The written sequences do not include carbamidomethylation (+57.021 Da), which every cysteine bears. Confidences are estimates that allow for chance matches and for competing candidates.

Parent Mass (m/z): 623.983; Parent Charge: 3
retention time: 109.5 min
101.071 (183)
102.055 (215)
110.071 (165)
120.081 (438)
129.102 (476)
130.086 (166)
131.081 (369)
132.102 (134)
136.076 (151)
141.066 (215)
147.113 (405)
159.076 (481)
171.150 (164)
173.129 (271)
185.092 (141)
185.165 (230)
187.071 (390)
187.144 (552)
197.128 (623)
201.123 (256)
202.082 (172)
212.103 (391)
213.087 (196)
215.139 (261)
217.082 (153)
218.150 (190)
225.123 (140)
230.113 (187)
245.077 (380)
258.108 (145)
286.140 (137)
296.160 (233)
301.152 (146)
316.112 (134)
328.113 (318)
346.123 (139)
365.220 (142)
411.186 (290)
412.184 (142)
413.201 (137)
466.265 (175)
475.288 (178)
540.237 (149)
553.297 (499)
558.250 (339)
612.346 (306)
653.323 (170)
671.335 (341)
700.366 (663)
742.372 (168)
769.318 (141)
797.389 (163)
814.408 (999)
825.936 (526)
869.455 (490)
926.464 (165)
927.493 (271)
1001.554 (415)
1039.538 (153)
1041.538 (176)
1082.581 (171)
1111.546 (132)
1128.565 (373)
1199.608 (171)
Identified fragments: 147.113 -> y1, 218.150 -> y2, 365.220 -> y3, 466.265 -> y4, 553.297 -> y5, 700.366 -> y6, 814.408 -> y7, 927.493 -> y8, 1041.538 -> y9, 1128.565 -> y10, 1199.608 -> y11, 159.076 -> b2, 230.113 -> b3, 301.152 -> b4, 558.250 -> b6, 671.335 -> b7, 742.372 -> b8, 129.102 -> y1-18, 130.086 -> y1-17, 201.123 -> y2-17, 225.123 -> y4-17(2+), 797.389 -> y7-17, 1111.546 -> y10-17, 141.066 -> b2-18, 212.103 -> b3-18, 412.184 -> b5-18, 540.237 -> b6-18, 653.323 -> b7-18, 131.081 -> a2, 202.082 -> internal SN, 258.108 -> internal EQ, 101.071 -> imm Q, 102.055 -> imm E, 120.081 -> imm F
Best hit: ASAAEQLASNLNFSTFAK
Probability: 0.99
Modified residues: none; Molecular formula: C82H128N22O28; Calculated mass: 1868.9268 Da; Matched intensity: 55%; Bonds covered: 15 of 17; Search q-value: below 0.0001; Order taken from the database: A1-S2, E5-Q6

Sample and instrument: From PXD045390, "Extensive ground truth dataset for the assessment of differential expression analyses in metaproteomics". Proteolysis was carried out with trypsin. Instrument = Orbitrap Exploris 480; fragmentation = HCD.